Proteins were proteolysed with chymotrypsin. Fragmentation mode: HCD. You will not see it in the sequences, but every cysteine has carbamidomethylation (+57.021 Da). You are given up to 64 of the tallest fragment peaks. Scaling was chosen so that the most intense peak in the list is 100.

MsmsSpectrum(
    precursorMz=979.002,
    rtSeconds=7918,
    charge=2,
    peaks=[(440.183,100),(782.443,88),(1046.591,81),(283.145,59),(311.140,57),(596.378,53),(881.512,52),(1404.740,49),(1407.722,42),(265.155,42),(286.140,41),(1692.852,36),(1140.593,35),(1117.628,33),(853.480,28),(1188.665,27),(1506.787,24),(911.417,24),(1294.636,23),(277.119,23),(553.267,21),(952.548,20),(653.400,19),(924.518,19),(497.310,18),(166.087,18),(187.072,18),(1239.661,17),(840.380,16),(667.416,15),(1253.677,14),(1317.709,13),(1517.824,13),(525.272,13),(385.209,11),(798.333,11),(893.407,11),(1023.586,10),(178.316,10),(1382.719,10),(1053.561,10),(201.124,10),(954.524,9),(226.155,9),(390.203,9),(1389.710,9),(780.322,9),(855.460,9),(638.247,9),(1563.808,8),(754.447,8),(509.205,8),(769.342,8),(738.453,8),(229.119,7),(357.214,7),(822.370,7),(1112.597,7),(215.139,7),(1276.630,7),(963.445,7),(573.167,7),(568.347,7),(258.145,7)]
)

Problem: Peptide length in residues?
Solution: Length: 18 residues.

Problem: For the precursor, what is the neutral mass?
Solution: Evaluating 2 × (m/z − 1.00728) gives 1955.989 Da.

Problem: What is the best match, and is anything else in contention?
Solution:
  YFEISEAAPKGTIVGEVF (99%)

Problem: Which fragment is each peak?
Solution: 440.18 = b3; 1046.59 = y10; 283.15 = a2; 311.14 = b2; 596.38 = int PKGTIV; 1404.74 = y14; 1407.72 = b13; 265.16 = y2; 286.14 = int VGE; 1692.85 = b16; 1117.63 = y11; 1188.67 = y12; 1506.79 = b14; 911.42 = b8; 1294.64 = b12; 277.12 = int FE; 553.27 = b4; 497.31 = int PKGTI; 166.09 = y1; 187.07 = int GE; 840.38 = b7; 1317.71 = y13; 1517.82 = y15; 525.27 = a4; 385.21 = int VGEV; 893.41 = b8-H2O; 201.12 = int IS; 226.16 = int PK; 390.20 = int FEI; 1389.71 = b13-H2O; 1563.81 = b15; 769.34 = b6; 229.12 = int EV; 822.37 = b7-H2O; 215.14 = int TI; 1276.63 = b12-H2O